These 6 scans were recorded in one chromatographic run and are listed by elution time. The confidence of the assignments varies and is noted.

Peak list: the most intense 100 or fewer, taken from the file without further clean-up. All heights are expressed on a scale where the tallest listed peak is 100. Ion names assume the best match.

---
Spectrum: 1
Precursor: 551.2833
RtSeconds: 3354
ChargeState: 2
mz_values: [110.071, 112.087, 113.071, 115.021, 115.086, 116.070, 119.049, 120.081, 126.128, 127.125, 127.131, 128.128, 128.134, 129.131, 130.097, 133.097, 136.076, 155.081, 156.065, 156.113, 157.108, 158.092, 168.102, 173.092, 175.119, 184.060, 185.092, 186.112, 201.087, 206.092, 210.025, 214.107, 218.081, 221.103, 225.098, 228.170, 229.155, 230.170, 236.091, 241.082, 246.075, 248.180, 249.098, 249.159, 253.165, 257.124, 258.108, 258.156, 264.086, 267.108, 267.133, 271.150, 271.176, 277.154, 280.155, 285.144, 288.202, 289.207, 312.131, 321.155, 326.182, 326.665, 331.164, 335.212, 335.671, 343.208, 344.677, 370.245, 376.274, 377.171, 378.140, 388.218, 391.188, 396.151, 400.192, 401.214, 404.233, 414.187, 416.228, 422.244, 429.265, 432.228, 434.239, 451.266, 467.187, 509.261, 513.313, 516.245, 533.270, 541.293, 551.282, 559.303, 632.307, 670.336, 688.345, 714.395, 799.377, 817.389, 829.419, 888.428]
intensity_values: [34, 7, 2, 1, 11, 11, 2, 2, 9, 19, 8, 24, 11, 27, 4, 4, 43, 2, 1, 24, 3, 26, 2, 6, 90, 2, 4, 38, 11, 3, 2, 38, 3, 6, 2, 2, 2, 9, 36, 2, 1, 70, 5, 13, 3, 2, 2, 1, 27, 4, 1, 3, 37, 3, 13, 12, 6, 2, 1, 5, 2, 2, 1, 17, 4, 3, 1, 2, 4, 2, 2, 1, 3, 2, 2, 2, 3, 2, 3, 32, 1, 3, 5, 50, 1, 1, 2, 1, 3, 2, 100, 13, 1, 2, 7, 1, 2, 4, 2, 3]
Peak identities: nothing assigned
Assignment: no reliable match
Observed mass: 1100.552 Da

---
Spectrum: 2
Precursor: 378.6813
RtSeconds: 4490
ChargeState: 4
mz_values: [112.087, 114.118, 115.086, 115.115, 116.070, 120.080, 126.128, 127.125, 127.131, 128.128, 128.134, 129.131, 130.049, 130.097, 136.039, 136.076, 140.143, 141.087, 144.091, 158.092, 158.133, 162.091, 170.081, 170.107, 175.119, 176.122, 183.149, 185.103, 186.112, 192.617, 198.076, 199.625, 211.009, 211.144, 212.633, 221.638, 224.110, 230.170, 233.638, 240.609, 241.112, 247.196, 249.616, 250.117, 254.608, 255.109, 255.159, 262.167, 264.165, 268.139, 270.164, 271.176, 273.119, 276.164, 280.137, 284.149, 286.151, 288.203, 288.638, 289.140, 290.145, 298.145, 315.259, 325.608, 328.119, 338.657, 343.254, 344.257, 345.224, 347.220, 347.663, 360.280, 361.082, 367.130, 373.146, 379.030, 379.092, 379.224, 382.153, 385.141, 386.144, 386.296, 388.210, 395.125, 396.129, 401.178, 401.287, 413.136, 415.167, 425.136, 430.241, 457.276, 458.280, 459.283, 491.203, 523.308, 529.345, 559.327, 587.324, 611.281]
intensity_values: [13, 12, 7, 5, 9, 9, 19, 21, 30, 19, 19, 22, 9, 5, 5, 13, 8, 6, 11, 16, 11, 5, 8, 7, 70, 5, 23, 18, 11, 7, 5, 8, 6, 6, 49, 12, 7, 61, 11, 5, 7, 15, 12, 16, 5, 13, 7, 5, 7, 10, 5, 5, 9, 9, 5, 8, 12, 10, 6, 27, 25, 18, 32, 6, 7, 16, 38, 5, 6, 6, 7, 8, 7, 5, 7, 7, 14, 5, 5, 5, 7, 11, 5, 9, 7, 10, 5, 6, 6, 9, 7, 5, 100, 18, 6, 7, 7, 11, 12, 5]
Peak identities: nothing assigned
Assignment: not identified
Observed mass: 1510.696 Da

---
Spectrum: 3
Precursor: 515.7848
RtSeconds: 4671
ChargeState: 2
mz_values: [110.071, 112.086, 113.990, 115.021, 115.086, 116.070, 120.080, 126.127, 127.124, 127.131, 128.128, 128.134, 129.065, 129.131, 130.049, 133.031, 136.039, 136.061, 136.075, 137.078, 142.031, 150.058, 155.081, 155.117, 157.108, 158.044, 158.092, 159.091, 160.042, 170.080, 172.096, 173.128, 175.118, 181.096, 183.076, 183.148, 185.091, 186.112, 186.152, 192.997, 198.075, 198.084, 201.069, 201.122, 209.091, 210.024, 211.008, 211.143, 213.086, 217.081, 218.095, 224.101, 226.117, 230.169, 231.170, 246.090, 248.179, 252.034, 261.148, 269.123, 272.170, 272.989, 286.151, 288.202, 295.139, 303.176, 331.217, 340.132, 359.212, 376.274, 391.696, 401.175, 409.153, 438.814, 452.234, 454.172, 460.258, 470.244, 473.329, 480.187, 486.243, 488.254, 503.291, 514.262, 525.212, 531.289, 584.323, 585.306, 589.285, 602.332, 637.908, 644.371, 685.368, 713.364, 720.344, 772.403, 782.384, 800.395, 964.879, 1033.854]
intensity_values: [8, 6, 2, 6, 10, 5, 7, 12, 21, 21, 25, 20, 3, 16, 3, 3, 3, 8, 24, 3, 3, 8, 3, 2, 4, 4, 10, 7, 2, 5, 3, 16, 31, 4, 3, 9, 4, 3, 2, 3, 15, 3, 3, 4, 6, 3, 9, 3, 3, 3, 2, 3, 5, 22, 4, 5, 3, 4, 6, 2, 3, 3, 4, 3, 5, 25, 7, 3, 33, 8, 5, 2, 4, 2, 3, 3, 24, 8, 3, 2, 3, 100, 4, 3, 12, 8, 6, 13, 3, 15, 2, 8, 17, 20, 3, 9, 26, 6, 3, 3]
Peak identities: nothing assigned
Assignment: no confident match
Observed mass: 1029.555 Da

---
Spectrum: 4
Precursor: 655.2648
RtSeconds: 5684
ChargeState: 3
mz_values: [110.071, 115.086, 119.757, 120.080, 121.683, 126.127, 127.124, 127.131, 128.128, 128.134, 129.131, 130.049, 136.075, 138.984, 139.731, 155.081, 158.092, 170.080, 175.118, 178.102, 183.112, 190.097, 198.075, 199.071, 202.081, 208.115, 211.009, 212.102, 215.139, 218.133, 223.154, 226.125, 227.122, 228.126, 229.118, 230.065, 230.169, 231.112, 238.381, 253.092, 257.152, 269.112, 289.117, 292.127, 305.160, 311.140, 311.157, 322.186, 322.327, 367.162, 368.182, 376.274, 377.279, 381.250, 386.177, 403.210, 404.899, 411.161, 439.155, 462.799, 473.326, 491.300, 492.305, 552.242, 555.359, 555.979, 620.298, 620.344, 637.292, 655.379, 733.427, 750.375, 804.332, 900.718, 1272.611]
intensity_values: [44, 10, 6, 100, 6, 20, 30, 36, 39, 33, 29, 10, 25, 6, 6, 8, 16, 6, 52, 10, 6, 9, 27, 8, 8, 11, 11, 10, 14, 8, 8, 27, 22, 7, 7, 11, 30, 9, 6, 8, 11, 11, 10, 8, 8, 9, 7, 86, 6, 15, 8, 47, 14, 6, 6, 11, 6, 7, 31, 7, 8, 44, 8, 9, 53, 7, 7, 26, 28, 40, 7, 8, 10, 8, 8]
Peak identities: nothing assigned
Assignment: no peptide assigned
Observed mass: 1962.773 Da

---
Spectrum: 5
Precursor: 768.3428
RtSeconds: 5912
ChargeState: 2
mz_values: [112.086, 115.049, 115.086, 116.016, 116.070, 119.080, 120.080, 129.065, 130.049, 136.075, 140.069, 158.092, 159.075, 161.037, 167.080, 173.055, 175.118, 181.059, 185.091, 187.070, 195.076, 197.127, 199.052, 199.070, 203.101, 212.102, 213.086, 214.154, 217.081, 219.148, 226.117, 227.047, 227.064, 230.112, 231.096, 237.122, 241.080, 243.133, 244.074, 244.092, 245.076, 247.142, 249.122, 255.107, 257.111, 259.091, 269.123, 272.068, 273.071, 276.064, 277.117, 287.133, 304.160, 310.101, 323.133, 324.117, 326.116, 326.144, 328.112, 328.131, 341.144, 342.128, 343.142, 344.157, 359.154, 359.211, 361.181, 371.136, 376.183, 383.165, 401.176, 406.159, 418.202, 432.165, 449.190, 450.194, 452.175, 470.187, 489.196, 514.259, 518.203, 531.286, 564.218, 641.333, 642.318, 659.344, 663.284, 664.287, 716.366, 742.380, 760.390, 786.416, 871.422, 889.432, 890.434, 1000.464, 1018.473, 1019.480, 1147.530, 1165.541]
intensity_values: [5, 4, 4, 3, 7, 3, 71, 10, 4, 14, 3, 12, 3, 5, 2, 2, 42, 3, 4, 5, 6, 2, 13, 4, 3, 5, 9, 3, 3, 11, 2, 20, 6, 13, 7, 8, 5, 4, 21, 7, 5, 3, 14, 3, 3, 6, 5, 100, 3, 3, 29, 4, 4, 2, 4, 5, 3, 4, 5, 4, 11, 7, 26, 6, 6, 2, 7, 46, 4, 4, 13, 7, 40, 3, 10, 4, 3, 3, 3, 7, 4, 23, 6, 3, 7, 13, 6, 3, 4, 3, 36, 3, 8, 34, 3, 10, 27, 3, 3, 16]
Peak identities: nothing assigned
Assignment: unassigned
Observed mass: 1534.671 Da

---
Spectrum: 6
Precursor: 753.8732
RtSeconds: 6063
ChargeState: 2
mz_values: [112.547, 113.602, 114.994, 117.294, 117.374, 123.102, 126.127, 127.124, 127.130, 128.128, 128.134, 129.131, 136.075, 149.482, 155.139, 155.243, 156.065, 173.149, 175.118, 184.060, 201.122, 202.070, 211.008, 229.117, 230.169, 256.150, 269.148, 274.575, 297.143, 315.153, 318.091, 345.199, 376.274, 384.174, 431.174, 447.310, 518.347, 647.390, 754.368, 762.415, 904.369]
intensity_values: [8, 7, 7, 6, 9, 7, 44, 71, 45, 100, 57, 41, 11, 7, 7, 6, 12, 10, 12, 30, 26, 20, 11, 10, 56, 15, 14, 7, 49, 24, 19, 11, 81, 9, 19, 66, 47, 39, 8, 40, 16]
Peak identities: nothing assigned
Assignment: unassigned
Observed mass: 1505.732 Da

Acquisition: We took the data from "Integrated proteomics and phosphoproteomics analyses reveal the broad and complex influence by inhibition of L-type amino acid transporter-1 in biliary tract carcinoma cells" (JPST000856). This sample is of Homo sapiens origin. Recorded for this sample: strain: KKU-055; material: biliary tract cancer cells; extract: whole proteome. Digestion enzyme: trypsin. The data come from Q Exactive.